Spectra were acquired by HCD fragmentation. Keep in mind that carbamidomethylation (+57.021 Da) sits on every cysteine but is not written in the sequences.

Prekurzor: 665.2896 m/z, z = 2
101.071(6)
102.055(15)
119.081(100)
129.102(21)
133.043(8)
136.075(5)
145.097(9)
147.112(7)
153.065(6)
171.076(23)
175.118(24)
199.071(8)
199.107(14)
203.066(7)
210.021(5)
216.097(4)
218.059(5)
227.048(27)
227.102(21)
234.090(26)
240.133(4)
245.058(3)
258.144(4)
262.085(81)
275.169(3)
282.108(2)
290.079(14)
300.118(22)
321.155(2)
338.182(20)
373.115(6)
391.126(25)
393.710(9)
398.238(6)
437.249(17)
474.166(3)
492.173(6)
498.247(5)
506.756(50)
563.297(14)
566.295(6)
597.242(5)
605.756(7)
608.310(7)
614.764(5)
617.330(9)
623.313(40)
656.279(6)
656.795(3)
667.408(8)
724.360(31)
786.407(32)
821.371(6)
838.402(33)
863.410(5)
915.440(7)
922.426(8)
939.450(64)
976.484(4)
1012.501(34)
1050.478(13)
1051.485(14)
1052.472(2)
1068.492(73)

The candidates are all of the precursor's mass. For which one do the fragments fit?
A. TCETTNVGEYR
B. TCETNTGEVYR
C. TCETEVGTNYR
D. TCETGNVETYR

(B)
Series b and y, matched ions: 10 for A, 13 for B, 9 for C and 9 for D.

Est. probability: 99%
Assignments:
175.118	y1 +R
338.182	y2 +Y
437.249	y3 +V
566.295	y4 +E
623.313	y5 +G
724.360	y6 +T
838.402	y7 +N
939.450	y8 +T
1068.492	y9 +E
614.764	y10(2+) +C
262.085	b2 +TC
391.126	b3 +E
492.173	b4 +T
321.155	y2-17
821.371	y7-17
922.426	y8-17
1050.478	y9-18
605.756	y10-18(2+)
373.115	b3-18
474.166	b4-18
234.090	a2
656.279	parent-18(2+)
216.097	int TN
290.079	int CE
102.055	E immonium
133.043	C(cam) immonium
136.075	Y immonium
1051.485	y9-18+i